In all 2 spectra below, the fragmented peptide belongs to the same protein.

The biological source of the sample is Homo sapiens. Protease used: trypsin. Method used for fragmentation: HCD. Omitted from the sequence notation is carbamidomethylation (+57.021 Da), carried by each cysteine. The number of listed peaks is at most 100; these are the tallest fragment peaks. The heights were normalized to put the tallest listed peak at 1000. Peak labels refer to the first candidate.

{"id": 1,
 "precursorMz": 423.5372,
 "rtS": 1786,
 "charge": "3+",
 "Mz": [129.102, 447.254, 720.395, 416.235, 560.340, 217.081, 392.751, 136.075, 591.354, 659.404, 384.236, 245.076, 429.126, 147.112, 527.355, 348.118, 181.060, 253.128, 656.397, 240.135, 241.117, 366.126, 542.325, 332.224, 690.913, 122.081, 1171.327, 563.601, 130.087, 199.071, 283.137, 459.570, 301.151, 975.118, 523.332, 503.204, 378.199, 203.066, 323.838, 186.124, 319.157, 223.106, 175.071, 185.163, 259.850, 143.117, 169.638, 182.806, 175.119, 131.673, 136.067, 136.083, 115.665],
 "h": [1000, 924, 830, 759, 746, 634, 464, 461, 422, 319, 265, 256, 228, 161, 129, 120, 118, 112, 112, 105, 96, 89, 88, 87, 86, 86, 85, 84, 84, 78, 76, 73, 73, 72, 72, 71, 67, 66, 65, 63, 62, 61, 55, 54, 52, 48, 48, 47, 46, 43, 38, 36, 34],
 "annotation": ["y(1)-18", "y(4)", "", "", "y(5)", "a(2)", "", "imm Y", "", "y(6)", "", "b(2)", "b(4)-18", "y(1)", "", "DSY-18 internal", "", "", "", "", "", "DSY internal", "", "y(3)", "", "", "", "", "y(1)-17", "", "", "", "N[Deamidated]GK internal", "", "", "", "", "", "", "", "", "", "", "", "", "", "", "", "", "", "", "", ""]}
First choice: DEDSYVIN[Deamidated]GKK
Conf.: 99%

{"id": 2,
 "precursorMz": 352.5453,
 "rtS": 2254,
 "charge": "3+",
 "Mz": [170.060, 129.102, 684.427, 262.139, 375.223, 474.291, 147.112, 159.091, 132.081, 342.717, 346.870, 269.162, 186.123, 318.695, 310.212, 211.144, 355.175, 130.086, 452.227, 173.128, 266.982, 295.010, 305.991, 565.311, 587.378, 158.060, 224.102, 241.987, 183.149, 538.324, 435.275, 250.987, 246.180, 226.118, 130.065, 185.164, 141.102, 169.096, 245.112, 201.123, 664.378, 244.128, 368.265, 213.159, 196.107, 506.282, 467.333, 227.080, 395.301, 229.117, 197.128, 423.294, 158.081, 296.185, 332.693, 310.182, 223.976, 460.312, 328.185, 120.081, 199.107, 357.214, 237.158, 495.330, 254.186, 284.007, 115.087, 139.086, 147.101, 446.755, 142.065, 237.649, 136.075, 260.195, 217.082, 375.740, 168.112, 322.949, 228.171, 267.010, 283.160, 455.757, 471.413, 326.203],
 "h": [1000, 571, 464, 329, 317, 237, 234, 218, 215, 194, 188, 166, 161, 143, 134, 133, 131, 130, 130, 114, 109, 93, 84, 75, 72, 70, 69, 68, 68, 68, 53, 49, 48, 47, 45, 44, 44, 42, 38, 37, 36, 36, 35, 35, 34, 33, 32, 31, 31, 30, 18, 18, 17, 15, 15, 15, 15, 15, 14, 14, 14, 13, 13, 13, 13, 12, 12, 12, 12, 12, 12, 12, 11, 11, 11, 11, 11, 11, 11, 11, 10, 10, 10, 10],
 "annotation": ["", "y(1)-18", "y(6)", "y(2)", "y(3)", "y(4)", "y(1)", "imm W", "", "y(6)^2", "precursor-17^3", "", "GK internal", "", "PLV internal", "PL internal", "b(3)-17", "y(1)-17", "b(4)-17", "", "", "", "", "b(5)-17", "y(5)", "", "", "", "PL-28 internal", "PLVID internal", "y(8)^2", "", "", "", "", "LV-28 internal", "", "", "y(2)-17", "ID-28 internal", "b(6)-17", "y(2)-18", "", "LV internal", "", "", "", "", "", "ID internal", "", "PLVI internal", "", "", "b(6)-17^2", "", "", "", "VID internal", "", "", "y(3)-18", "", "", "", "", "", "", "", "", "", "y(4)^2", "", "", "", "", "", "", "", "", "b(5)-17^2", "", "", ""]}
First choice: WGKPLVIDK
Conf.: 99%

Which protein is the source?
Acyl-CoA dehydrogenase family member 11 (ACAD11, Q709F0).

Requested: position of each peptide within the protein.
WGKPLVIDK (415-423), DEDSYVINGKK (526-536).

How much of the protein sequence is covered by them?
The coverage comes to 20 of 780 residues, or 3%.